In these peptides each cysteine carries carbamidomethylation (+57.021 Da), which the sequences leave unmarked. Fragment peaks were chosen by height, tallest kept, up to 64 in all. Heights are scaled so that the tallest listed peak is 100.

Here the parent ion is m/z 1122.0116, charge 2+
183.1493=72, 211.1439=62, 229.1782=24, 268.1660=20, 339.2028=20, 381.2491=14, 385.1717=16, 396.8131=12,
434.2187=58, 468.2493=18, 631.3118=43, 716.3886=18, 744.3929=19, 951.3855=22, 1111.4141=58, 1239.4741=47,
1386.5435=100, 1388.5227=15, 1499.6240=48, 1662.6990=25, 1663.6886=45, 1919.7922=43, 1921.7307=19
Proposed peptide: LPIGAEYLFQCGSEEDMQR
Certainty: 0.99
Alternatives: none
Mods: only the fixed ones; Elemental formula: C96H147N25O33S2; Precursor error: +2.3 ppm; Explained intensity: 87%; Cleavages seen: 10 of 18; Protein match: Spectrin beta chain (unc-70, E0AHA7); Order not fixed by the main ion series: L1-P2, A5-E6, G12-D16, M17-R19
Peak identities: 183.15 is a2; 211.14 is b2; 268.17 is int. PIG; 339.20 is int. PIGA; 381.25 is b4; 434.22 is y3; 468.25 is int. PIGAE; 631.31 is int. PIGAEY; 744.39 is b7; 951.39 is y8; 1111.41 is y9; 1239.47 is y10; 1386.54 is y11; 1499.62 is y12; 1662.70 is y13; 1663.69 is y13 M+1; 1919.79 is y16

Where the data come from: Species of origin: Caenorhabditis elegans. Experimental condition: material: whole animals, neuronal proteins labelled by TurboID; genotype: pkc-1(nj3) loss of function; pan-neuronal TurboID; time: young adult; extract: streptavidin-enriched proteins, total peptides. The protease here was trypsin. Setup: Q Exactive HF, HCD.